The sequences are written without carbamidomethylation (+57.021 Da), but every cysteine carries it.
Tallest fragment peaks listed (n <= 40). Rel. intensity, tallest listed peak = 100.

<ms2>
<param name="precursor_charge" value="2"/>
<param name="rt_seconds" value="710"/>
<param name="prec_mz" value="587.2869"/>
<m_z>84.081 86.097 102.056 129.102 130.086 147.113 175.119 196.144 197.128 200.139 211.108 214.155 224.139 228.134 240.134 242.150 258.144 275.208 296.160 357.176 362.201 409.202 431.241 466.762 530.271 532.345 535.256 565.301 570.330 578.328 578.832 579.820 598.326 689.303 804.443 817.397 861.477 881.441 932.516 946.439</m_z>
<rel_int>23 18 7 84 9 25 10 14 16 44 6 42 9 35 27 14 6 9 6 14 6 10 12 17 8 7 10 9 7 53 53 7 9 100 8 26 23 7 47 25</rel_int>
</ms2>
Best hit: NLEKPECQR, probability 0.99
Modifications: only the fixed ones | Calculated monoisotopic mass: 1172.5608 Da | Error: -1.3 ppm | Share of listed intensity explained: 39% | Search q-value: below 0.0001 | Protein: Adenylate kinase (100123971, A0A7M7GCY1) | Location: 90-98 | Precursor neutral mass: 1172.559 Da
Fragment assignments: Imm-K-NH3 84.081, Imm-L/I 86.097, Imm-E 102.056, y1 175.119, a2 200.139, b2-NH3 211.108, b2 228.134, b3 357.176, y6(2+) 409.202, y8(2+) 530.271, b5-NH3 565.301, y5 689.303, y6 817.397, y7 946.439

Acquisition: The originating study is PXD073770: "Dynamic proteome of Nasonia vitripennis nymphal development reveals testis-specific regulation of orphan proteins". Species of origin: Nasonia vitripennis. The proteins were cleaved with trypsin. Instrument used: Q Exactive HF.